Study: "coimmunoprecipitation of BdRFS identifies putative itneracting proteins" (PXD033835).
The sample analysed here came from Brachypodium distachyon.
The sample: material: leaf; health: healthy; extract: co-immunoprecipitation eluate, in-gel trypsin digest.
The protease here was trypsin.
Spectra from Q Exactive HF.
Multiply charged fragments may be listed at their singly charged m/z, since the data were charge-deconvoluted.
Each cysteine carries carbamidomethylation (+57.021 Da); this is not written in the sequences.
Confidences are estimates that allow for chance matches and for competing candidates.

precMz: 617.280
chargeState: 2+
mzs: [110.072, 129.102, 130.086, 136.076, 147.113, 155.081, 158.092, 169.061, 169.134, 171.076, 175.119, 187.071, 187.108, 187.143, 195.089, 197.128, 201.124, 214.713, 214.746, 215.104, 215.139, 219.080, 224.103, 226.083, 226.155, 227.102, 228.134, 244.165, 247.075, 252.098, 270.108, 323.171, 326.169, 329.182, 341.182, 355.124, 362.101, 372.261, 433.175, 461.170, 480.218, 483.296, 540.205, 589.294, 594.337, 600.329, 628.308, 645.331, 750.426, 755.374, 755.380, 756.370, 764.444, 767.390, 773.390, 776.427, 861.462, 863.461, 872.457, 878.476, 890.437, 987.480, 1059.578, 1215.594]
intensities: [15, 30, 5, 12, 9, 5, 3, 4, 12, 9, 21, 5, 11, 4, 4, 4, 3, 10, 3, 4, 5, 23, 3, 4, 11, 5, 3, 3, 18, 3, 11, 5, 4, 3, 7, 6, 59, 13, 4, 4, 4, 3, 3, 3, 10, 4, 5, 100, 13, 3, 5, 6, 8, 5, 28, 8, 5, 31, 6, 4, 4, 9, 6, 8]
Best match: DMDVQPGSQTR (0.99)
PTMs: none
Formula: C48H80N16O20S
Explained intensity: 49%
Source protein: K Homology domain-containing protein (LOC100835547, I1HYV4)
Protein positions: 181-191
Protein's organism: Brachypodium distachyon
Residues the ladder does not order: D1-M2, P6-T10
Explained peaks: y1 (175.119), y6 (645.331), y6++ (323.171), y7 (773.390), y8 (872.457), y9 (987.480), b2 (247.075), b3 (362.101), b4 (461.170), y1-NH3 (158.092), y6-NH3 (628.308), y7-H2O (755.380), y7-NH3 (756.370), a2 (219.080), a4 (433.175), internal PG (155.081), internal DV-CO (187.108), internal DV (215.104), internal VQ (228.134)